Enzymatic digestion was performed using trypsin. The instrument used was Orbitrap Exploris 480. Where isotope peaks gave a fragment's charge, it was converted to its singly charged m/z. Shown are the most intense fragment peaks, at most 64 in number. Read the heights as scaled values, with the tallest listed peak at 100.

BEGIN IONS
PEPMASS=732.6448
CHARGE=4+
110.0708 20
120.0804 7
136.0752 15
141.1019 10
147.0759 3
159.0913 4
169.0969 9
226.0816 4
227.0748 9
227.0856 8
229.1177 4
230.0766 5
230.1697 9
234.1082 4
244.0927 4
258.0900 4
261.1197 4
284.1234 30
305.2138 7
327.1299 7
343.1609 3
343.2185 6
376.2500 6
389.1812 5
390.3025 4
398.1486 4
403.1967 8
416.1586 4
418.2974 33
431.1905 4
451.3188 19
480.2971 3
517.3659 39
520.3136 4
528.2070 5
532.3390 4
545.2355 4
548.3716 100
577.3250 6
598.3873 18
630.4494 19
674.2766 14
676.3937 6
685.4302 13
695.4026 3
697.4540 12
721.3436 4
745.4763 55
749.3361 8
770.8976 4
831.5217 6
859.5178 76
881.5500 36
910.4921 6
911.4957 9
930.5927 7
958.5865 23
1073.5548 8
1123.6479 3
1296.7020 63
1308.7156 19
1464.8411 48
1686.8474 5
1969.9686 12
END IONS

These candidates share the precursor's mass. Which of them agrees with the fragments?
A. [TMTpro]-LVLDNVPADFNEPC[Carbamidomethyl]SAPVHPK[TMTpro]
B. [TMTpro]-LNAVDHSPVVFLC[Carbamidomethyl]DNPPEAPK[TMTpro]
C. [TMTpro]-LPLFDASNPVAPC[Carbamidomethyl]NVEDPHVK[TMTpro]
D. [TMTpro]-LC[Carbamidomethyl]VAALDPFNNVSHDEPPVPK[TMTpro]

A. How many b and y ions match? 15 for A, 4 for B, 2 for C and 3 for D.

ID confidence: 99%
Peak identities: 548.3716 [y2], 859.5178 [b5], 1296.7020 [y9], 745.4763 [b4], 517.3659 [b2], 881.5500 [y5], 418.2974 [b1], 284.1234 [internal-PAD], 958.5865 [b6], 110.0708 [immonium H], 630.4494 [b3], 451.3188 [y1], 674.2766 [internal-PADFNE], 685.4302 [y3], 1969.9686 [y15], 141.1019 [internal-PA-CO], 169.0969 [internal-PA], 120.0804 [immonium F], 930.5927 [a6], 305.2138 [tag ion], 343.2185 [y3^2], 831.5217 [a5], 230.0766 [internal-DN], 1686.8474 [y12], 545.2355 [internal-PADFN], 416.1586 [internal-PC[Carbamidomethyl]SA], 229.1177 [internal-LD], 226.0816 [internal-NE-H2O], 258.0900 [internal-PC[Carbamidomethyl]], 520.3136 [y7^2], 390.3025 [a1], 431.1905 [internal-PADF], 244.0927 [internal-NE], 343.1609 [internal-LDN]